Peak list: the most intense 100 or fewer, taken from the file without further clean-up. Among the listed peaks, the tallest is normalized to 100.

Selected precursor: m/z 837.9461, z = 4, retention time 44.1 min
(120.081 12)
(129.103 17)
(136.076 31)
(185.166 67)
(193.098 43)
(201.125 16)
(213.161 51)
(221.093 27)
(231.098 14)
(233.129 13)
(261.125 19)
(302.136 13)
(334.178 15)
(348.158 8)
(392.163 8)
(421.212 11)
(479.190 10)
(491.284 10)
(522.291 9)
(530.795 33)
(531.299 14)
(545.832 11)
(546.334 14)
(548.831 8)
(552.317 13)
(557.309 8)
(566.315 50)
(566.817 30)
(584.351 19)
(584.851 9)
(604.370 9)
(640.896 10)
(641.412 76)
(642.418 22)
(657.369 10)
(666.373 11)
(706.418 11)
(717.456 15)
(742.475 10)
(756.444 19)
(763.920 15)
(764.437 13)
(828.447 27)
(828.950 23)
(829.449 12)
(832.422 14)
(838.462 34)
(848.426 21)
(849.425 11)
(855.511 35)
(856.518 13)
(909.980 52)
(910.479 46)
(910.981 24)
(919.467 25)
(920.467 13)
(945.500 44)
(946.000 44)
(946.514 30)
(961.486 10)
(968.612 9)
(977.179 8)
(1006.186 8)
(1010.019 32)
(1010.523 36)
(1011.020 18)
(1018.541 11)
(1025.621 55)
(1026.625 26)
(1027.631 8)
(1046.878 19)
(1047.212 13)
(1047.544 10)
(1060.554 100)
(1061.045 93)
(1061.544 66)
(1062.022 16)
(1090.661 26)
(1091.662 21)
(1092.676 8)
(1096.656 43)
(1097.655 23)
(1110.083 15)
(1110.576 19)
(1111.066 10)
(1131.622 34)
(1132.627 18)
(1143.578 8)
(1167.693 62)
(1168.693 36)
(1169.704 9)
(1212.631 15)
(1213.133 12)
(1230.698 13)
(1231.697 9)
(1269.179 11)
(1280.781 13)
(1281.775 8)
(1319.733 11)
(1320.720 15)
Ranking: not identified

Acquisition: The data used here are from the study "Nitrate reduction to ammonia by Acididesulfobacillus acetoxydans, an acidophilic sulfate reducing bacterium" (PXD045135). Origin (species): Acididesulfobacillus acetoxydans. Recorded for this sample: strain: DSM 29876; material: cells; medium: anoxic basal medium with glycerol and yeast extract; time: mid-exponential phase; treatment: sulfate as electron acceptor (20 mM sulfate). Protein cleavage by trypsin. The measurements used Orbitrap Exploris 480 as the mass spectrometer and HCD for fragmentation.